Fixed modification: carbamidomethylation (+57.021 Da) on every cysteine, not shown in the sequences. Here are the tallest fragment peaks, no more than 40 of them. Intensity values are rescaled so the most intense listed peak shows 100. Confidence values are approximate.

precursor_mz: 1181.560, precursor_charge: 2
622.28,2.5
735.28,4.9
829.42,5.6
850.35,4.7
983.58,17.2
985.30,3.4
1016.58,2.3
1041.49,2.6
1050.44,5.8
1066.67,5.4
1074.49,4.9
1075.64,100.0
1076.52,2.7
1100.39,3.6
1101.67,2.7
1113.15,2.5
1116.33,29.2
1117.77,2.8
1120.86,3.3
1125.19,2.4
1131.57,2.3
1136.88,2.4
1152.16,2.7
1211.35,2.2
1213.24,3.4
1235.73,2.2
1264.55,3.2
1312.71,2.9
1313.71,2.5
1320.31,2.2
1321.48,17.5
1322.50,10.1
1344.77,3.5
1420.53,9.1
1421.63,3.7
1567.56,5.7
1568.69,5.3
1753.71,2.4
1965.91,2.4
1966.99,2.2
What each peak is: 622.28 y_5, 735.28 y_6, 850.35 y_7, 1050.44 y_9, 1264.55 y_11, 1321.48 y_12, 1420.53 y_13, 1567.56 y_14, 1753.71 y_15, 1965.91 y_17, 983.58 y_17++, 1075.64 y_19++, 1125.19 y_20++, 1041.49 b_9, 1312.71 b_12, 1313.71 b_12 M+1, 1322.50 y_12 M+1, 1421.63 y_13 M+1, 1568.69 y_14 M+1, 1966.99 y_17 M+1
Best hit: IVPSPDWFVGVDSLDLCDGDR (firm)
Modified residues: only the fixed ones
Molecular formula: C104H156N26O35S
Bonds covered: 12 of 20
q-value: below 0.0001
Source protein: Spondin-2 (SPON2, Q9BUD6)
Neutral mass: 2361.105 Da
Residues the ladder does not order: P3-S4, P5-D6, V11-D12, S13-L14, C17-R21

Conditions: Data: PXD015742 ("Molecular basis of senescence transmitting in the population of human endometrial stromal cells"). The biological material was derived from Homo sapiens. Conditions of this sample: strain: endometrial stromal cells from menstrual blood; material: conditioned medium (secretome); treatment: sublethal H2O2 oxidative stress (senescent); time: 7 days after oxidative stress; medium: serum-free DMEM/F12, 16 h conditioning. The peptides come from proteins digested with trypsin. Spectrometer: LTQ Orbitrap Velos. Fragment m/z values are accurate only to about 0.5.